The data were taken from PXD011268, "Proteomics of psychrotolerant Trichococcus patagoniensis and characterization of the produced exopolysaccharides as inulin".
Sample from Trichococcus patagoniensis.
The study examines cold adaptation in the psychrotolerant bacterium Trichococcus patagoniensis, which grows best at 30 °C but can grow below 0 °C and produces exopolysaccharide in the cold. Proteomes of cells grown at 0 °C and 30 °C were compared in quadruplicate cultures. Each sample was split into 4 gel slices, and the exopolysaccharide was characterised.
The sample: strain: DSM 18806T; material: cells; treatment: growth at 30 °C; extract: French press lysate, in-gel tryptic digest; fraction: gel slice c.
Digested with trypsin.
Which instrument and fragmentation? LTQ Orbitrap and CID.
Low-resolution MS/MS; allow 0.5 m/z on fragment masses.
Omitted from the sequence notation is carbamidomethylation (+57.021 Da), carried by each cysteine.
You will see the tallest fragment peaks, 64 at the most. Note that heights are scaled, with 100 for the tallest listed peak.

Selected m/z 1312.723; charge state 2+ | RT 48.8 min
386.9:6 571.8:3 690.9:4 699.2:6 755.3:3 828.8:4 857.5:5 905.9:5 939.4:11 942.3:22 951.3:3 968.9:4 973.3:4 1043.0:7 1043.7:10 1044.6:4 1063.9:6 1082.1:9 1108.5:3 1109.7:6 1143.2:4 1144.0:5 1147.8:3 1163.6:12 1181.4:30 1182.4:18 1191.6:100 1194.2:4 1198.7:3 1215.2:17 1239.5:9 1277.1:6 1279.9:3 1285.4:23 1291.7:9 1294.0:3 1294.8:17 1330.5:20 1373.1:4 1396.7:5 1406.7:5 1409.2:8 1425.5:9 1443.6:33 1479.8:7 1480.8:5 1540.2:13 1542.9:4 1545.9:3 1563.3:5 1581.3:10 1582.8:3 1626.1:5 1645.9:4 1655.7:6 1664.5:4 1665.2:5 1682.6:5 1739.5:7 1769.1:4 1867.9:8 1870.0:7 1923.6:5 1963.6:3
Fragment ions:
942.3  y9
1043.7  y10 +T
1215.2  y12 +AT
1330.5  y13 +D
1443.6  y14 +L
1542.9  y15 +V
1655.7  y16 +L
1870.0  y18 +TL
1143.2  y23++
1191.6  y24++ +P
755.3  b8
1082.1  b11 +TLL
1181.4  b12 +V
1294.8  b13 +L
1682.6  b17
1739.5  b18 +G
1867.9  b19 +Q
1425.5  y14-H2O
951.3  b10-H2O
1163.6  b12-H2O
1044.6  y10 13C
1182.4  b12 13C
First choice: EIPGGATETLLVLDATTGQNALIQAK
Reliability: 0.99
Calculated monoisotopic mass: 2623.4069 Da | Explained intensity: 59% | Backbone bonds with an ion: 12 of 25 | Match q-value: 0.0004 | Source protein: Signal recognition particle receptor FtsY (ftsY, A0A2T5IAD9) | Residues: 244-269 | Species: Trichococcus patagoniensis | Observed mass: 2623.431 Da | Residues the ladder does not order: E1-I2, G4-E8, T9-L10, A15-T16, N20-K26